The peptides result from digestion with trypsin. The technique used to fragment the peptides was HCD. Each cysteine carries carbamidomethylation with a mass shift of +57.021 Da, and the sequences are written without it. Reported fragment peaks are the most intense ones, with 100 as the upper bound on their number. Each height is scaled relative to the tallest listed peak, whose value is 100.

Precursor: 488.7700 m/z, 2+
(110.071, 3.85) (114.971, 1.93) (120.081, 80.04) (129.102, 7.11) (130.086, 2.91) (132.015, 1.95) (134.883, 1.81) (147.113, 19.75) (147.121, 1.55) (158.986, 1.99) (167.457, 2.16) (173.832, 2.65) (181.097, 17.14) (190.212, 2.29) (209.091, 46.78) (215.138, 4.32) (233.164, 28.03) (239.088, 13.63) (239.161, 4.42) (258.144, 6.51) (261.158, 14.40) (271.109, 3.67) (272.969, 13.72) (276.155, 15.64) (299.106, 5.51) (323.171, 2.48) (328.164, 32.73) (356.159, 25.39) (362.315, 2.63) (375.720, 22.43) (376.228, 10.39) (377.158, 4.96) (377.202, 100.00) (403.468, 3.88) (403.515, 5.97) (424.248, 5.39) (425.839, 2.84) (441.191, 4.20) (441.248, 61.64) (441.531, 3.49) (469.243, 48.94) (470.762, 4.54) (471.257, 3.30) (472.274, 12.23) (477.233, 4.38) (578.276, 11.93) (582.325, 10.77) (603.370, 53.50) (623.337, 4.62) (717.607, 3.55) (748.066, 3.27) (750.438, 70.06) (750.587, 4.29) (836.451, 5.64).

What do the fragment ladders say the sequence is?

From precursor m/z 488.7700 and charge 2+, the neutral mass comes to 975.525 Da.

y ions: C-terminus first, starting mass water plus a proton (19.018):
y1 147.113: +128.095 = K
y2 276.155: +129.042 = E
y3 377.202: +101.047 = T
y5 603.370: +226.168 = a mass that would fit L/I + L/I
y6 750.438: +147.068 = F
MH+ exceeds the last y ion by 226.09, corresponding to a gap that could be E + P

From these steps alone: {226.09}F{226.168}TEK.

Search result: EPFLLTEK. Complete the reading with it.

The gap of 226.09 is EP, calculated 226.095.
The gap of 226.168 is LL, calculated 226.168.
Its calculated mass is 975.528 Da, and the precursor gives 975.525.

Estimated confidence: 99%
Identified fragments: 147.113: y1 +K | 276.155: y2 +E | 377.202: y3 +T | 603.370: y5 +LL | 750.438: y6 +F | 375.720: y6²⁺ | 424.248: y7²⁺ +P | 129.102: y1-H2O | 130.086: y1-NH3 | 258.144: y2-H2O | 472.274: y4-H2O | 209.091: b2-H2O | 356.159: b3-H2O | 469.243: b4-H2O | 582.325: b5-H2O | 215.138: LT internal | 233.164: FL-CO internal | 261.158: FL internal | 120.081: imm(F)